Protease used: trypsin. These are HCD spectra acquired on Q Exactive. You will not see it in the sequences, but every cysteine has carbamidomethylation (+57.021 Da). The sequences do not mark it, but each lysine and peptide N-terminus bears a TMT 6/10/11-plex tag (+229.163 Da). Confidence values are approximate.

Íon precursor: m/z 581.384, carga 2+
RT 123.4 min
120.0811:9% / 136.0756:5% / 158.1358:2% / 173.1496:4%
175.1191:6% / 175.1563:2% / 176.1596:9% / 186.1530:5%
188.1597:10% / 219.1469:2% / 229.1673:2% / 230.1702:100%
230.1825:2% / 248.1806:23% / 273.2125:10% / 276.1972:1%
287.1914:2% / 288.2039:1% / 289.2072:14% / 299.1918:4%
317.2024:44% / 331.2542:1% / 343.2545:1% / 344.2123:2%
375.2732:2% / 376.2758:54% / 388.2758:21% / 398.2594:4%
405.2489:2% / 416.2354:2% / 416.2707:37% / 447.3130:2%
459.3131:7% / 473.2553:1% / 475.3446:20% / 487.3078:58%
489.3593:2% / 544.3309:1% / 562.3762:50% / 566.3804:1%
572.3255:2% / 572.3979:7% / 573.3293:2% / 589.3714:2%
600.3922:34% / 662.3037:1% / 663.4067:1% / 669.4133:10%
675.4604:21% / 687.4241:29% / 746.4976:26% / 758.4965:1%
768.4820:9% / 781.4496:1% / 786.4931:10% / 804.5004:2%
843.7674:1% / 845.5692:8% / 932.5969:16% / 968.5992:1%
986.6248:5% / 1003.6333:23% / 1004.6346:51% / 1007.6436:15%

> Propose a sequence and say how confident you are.
SVAISVK - 99%

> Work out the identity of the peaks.
376.2758: y1 +K
475.3446: y2 +V
562.3762: y3 +S
675.4604: y4 +I
746.4976: y5 +A
845.5692: y6 +V
317.2024: b1 +S
416.2707: b2 +V
487.3078: b3 +A
600.3922: b4 +I
687.4241: b5 +S
786.4931: b6 +V
398.2594: b2-H2O
669.4133: b5-H2O
768.4820: b6-H2O
289.2072: a1
388.2758: a2
459.3131: a3
572.3979: a4
758.4965: a6
230.1702: cleaved tag